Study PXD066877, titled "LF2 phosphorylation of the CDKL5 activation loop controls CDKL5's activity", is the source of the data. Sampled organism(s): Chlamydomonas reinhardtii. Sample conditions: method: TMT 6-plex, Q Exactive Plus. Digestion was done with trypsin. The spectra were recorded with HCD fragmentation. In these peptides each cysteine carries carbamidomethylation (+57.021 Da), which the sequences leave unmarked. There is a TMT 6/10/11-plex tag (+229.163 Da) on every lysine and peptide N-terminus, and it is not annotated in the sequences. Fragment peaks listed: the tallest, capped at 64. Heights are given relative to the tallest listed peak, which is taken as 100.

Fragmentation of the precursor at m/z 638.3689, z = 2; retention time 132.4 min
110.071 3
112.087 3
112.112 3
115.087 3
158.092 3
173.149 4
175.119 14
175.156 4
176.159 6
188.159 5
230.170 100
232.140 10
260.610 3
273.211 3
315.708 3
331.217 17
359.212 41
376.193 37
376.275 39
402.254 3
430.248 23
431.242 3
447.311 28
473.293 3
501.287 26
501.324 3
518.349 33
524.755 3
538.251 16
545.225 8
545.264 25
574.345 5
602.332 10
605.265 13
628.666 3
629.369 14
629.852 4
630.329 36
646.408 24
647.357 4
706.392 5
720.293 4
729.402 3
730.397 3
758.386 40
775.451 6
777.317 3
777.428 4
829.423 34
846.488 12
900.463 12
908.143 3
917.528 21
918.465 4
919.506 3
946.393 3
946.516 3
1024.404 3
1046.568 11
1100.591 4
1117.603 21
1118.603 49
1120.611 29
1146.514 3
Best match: EAAEQAAK
Est. probability: 0.99
Other candidates: -
Formula: C49[13C]8H96N12[15N]2O18
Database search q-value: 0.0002
From protein: Methionine synthase reductase (CHLRE_16g683550v5, A0A2K3CUX5)
Precursor neutral mass: 1274.723 Da
Interpreted peaks: 230.170 (cleaved tag); 331.217 (a(1)); 359.212 (b(1)); 376.275 (y(1)); 402.254 (a(2)); 430.248 (b(2)); 447.311 (y(2)); 473.293 (a(3)); 501.287 (b(3)); 501.324 (y(3)-NH3); 518.349 (y(3)); 602.332 (a(4)); 629.369 (prec-H2O^2); 629.852 (prec-NH3^2); 630.329 (b(4)); 646.408 (y(4)); 730.397 (a(5)); 758.386 (b(5)); 775.451 (y(5)); 829.423 (b(6)); 846.488 (y(6)); 900.463 (b(7)); 917.528 (y(7))